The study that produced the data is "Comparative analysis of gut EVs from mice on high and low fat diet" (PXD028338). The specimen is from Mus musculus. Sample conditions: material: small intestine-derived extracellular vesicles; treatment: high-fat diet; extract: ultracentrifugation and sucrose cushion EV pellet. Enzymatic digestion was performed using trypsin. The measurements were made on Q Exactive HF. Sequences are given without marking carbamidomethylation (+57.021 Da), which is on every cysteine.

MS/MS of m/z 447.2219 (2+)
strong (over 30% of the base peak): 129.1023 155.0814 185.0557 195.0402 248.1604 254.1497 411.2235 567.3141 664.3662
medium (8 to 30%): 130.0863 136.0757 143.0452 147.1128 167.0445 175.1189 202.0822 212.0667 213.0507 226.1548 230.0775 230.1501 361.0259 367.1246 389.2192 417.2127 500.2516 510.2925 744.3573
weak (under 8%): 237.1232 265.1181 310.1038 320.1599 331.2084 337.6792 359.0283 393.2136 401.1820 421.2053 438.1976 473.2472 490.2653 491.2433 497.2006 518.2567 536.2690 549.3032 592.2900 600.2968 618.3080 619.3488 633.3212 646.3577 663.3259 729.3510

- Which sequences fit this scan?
  DNPGVYTK (very strong)

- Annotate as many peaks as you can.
  129.10 [y1-H2O], 130.09 [y1-NH3], 136.08 [imm. Y], 147.11 [y1], 155.08 [internal-PG], 202.08 [a2], 212.07 [b2-H2O], 213.05 [b2-NH3], 230.08 [b2], 230.15 [y2-H2O], 237.12 [internal-YT-CO], 248.16 [y2], 254.15 [internal-PGV], 265.12 [internal-YT], 310.10 [b3-NH3], 320.16 [internal-GVY], 367.12 [b4-NH3], 393.21 [y3-H2O], 411.22 [y3], 417.21 [internal-PGVY], 421.21 [internal-GVYT], 510.29 [y4], 518.26 [internal-PGVYT], 549.30 [y5-H2O], 567.31 [y5], 646.36 [y6-H2O], 664.37 [y6]

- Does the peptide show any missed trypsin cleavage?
  There are none.

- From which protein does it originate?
  Trypsin-4 (Try4, Q9R0T7), residues 224 to 231; number of other genes with the same peptide: 7.

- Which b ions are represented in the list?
  b2.